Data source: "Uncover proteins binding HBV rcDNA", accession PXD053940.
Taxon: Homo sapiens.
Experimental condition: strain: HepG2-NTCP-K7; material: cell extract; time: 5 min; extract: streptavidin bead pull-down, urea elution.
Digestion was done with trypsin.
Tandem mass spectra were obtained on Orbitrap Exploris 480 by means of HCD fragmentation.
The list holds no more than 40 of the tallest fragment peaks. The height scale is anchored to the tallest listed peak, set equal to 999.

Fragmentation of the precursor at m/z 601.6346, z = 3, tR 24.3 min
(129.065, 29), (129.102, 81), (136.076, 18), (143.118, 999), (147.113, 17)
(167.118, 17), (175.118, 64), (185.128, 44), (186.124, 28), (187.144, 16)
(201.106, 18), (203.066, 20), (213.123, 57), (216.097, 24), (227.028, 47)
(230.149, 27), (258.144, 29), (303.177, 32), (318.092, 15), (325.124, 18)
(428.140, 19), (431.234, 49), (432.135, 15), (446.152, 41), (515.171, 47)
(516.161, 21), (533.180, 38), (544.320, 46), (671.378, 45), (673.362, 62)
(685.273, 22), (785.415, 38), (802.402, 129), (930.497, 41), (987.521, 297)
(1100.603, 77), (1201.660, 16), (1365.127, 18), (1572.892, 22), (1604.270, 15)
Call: [+57.0215]-LSDDNTIGKEEIQQR, 70%
Fragment annotation: 143.118 a1, 175.118 y1, 186.124 internal GK, 203.066 internal SD, 216.097 internal NT, 230.149 a2, 258.144 b2, 303.177 y2, 318.092 internal SDD, 431.234 y3, 432.135 internal SDDN, 446.152 internal DDNT, 544.320 y4, 673.362 y5, 685.273 b6-H2O, 802.402 y6, 930.497 y7, 987.521 y8, 1100.603 y9, 1201.660 y10